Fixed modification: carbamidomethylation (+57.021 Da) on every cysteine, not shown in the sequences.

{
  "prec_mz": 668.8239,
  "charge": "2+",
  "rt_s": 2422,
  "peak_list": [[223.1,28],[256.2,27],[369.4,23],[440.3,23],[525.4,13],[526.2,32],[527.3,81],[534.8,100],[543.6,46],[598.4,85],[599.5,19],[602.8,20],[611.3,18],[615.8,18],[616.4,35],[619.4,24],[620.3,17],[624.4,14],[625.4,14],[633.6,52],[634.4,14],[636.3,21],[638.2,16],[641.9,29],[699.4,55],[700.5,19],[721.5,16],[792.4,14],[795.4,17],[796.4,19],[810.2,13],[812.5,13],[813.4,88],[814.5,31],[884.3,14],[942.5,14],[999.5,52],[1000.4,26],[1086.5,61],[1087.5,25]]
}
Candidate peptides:
1. SYSGENTASAIAR[Label:13C(6)15N(4)] (prob. 99%)
Modifications: a heavy SILAC label on R13; Elemental formula: C48[13C]6H87N13[15N]4O22; Calculated monoisotopic mass: 1335.6294 Da; Error: +2.9 ppm; Bond coverage: 11 of 12; From protein: Focadhesin (FOCAD, Q5VW36); Taxon: Homo sapiens
Fragment assignments: y8 (813.4) | y6 (598.4) | y5 (527.3) | y11 (1086.5) | y7 (699.4) | y10 (999.5) | y8 iso1 (814.5) | a2 (223.1) | y2 (256.2) | y10 iso1 (1000.4) | y11 iso1 (1087.5) | y4 (440.3) | y3 (369.4) | y7 iso1 (700.5) | y6 iso1 (599.5) | y8-NH3 (796.4) | y8-H2O (795.4) | b6 (638.2) | y9 (942.5) | y12^2+ (625.4) | b8 (810.2)

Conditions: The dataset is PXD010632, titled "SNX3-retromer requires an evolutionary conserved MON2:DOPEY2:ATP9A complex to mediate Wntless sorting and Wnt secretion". Organism: Homo sapiens. The study identifies interaction partners of the retromer-associated sorting nexin SNX3 in human cells to understand how SNX3-retromer sorts the Wnt chaperone Wntless. GFP, GFP-SNX3 and GFP-SNX12 expressing RPE-1 cells were SILAC-labelled, immunoisolated with GFP traps, pooled and analysed together in one multiplexed LC-MS/MS dataset. Experimental condition: strain: RPE-1; material: cell lysate; extract: GFP nanotrap immunoprecipitation; silac channels: GFP (light), GFP-SNX3 (medium), GFP-SNX12 (heavy). Proteins were cut into peptides with trypsin. Acquired on LTQ Orbitrap Velos with CID. Fragment m/z values are accurate only to about 0.5.